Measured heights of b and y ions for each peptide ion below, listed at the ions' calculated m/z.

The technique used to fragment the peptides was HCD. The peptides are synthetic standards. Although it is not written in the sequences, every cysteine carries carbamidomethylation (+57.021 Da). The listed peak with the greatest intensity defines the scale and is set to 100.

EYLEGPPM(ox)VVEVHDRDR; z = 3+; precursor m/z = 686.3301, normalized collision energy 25
175.119	3 (y1)
293.113	15 (b2)
406.197	4 (b3)
446.247	2 (y3)
513.260	2 (y8(2+))
535.240	2 (b4)
592.261	1 (b5)
684.838	8 (y11(2+))
733.364	39 (y12(2+))
761.875	100 (y13(2+))
826.396	61 (y14(2+))
882.939	41 (y15(2+))

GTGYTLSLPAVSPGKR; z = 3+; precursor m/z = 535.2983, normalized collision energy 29
159.076	17 (b2)
175.119	5 (y1)
216.098	2 (b3)
229.148	3 (y4(2+))
272.664	3 (y5(2+))
357.716	1 (y7(2+))
360.235	1 (y3)
379.161	4 (b4)
406.243	82 (y8(2+))
457.288	14 (y4)
462.785	15 (y9(2+))
480.209	3 (b5)
506.301	33 (y10(2+))
544.320	22 (y5)
562.843	28 (y11(2+))
613.367	42 (y12(2+))
643.389	15 (y6)
680.325	4 (b7)
694.898	7 (y13(2+))
714.426	17 (y7)
723.409	30 (y14(2+))
811.478	100 (y8)
924.562	9 (y9)
1011.595	13 (y10)
1124.679	2 (y11)

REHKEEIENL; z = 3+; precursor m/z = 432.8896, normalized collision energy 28
132.102	42 (y1)
246.145	10 (y2)
276.156	6 (b4(2+))
286.151	10 (b2)
340.677	11 (b5(2+))
405.199	54 (b6(2+))
423.210	37 (b3)
461.741	100 (b7(2+))
526.262	89 (b8(2+))
551.305	15 (b4)
570.780	1 (y9(2+))
583.283	80 (b9(2+))
680.347	12 (b5)
809.390	17 (b6)
922.474	3 (b7)
1051.517	1 (b8)

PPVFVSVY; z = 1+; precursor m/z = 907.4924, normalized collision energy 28
182.081	2 (y1)
195.113	2 (b2)
294.181	10 (b3)
441.250	100 (b4)
467.250	2 (y4)
540.318	91 (b5)
627.350	52 (b6)
726.419	73 (b7)

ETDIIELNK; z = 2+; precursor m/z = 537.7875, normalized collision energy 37
147.113	28 (y1)
231.098	7 (b2)
261.156	100 (y2)
346.124	15 (b3)
374.240	67 (y3)
459.209	2 (b4)
503.282	76 (y4)
572.293	1 (b5)
616.366	98 (y5)
729.451	17 (y6)
844.477	24 (y7)
945.525	4 (y8)

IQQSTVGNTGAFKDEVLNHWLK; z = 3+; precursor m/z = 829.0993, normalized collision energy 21
242.150	7 (b2)
370.208	2 (b3)
829.438	100 (y14(2+))
914.971	4 (y16(2+))
964.505	3 (y17(2+))
1015.029	3 (y18(2+))
1058.545	5 (y19(2+))
1122.574	12 (y20(2+))

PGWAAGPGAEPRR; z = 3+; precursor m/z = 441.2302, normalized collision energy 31
155.081	19 (b2)
175.119	14 (y1)
214.640	8 (y3(2+))
341.161	11 (b3)
391.717	20 (y7(2+))
412.198	9 (b4)
420.228	35 (y8(2+))
428.273	18 (y3)
455.746	54 (y9(2+))
483.235	2 (b5)
491.265	82 (y10(2+))
557.315	3 (y4)
584.305	43 (y11(2+))
612.815	100 (y12(2+))
685.374	2 (y6)
782.427	4 (y7)
839.448	5 (y8)
910.485	4 (y9)
981.522	1 (y10)